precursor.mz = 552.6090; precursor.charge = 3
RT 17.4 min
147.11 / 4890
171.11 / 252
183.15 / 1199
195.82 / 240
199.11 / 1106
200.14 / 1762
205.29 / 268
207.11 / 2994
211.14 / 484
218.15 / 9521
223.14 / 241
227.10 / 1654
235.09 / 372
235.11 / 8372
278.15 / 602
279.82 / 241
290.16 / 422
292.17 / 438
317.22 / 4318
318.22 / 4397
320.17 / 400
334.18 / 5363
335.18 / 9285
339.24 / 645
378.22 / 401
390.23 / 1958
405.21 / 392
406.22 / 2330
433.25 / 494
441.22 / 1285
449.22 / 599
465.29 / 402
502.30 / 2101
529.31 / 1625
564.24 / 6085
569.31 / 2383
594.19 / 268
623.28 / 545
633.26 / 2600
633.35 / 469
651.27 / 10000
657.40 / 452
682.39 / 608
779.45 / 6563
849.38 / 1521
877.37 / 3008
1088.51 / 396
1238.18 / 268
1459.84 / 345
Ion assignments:
| m/z | ion |
|---|---|
| 147.11 | y1 |
| 278.15 | y2 |
| 320.17 | b2 |
| 339.24 | internal-PIK |
| 390.23 | y6(2+) |
| 441.22 | y3 |
| 449.22 | b3 |
| 502.30 | internal-PIKY |
| 564.24 | b4 |
| 569.31 | y4 |
| 623.28 | a5 |
| 633.26 | b5-H2O |
| 651.27 | b5 |
| 682.39 | y5 |
| 779.45 | y6 |
| 849.38 | a7 |
| 877.37 | b7 |
Sequence: RYEDSPEPIKYMK
ID confidence: 0.99
Could also be: none
Molecular formula: C74H114N18O23S | Monoisotopic mass: 1654.8025 Da | Intensity explained: 43% | Cleavages seen: 10 of 12 | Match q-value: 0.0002

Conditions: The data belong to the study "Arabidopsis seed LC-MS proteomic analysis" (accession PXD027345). Sample from Arabidopsis thaliana. The study follows total protein levels in Arabidopsis seeds at five physiological stages of germination: dry seed and 6, 26, 48 and 72 hours after imbibition, each in three biological replicates. The proteome was compared with total and polysome-associated mRNA from the same extracts to test whether changes in polysome association precede changes in protein abundance. The peptides come from proteins digested with trypsin. The instrument in this experiment was Q Exactive HF; ions were fragmented by HCD.